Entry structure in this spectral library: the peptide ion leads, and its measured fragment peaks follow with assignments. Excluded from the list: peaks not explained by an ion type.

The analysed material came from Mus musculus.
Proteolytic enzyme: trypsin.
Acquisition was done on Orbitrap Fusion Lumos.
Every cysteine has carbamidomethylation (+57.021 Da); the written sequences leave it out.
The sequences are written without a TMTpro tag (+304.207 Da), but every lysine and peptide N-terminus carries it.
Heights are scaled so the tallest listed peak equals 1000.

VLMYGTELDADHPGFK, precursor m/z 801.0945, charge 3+
102.055 (71)[imm E] 110.072 (1000)[imm H] 120.082 (148)[imm F] 136.077 (182)[imm Y] 235.121 (77)[internal HP] 243.136 (45)[internal EL] 253.093 (73)[internal DH] 305.214 (257)[cleaved tag]
376.290 (139)[a1] 376.736 (67)[y4²⁺] 404.284 (334)[b1] 451.321 (339)[y1] 517.370 (293)[b2] 598.384 (96)[y2] 648.410 (388)[b3] 655.418 (245)[y3]
752.466 (842)[y4] 868.496 (99)[b5] 951.539 (65)[b6-H2O] 969.543 (73)[b6] 1098.588 (97)[b7] 1326.707 (54)[b9]
Match confidence: fairly high, 90%

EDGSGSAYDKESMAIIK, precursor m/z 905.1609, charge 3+
305.217 (288)[cleaved tag] 406.263 (127)[a1] 434.258 (315)[b1] 451.321 (1000)[y1] 549.279 (602)[b2] 564.408 (736)[y2] 677.491 (272)[y3] 693.338 (156)[b4]
748.528 (279)[y4] 837.395 (182)[b6] 874.429 (180)[b11²⁺] 908.437 (167)[b7] 909.451 (222)[b12-NH3²⁺] 1186.530 (314)[b9]
Match confidence: high, 99%

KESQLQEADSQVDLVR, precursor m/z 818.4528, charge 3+
175.120 (638)[y1] 305.216 (236)[cleaved tag] 387.273 (779)[y3] 541.333 (303)[b4²⁺] 597.872 (140)[b5²⁺] 598.375 (184)[b5²⁺ isotope] 661.910 (166)[b6²⁺] 798.467 (121)[y7-H2O]
816.460 (1000)[y7] 931.491 (185)[y8] 1002.527 (269)[y9] 1131.575 (231)[y10] 1242.619 (170)[y11-NH3] 1259.644 (239)[y11]
Match confidence: fairly high, 90%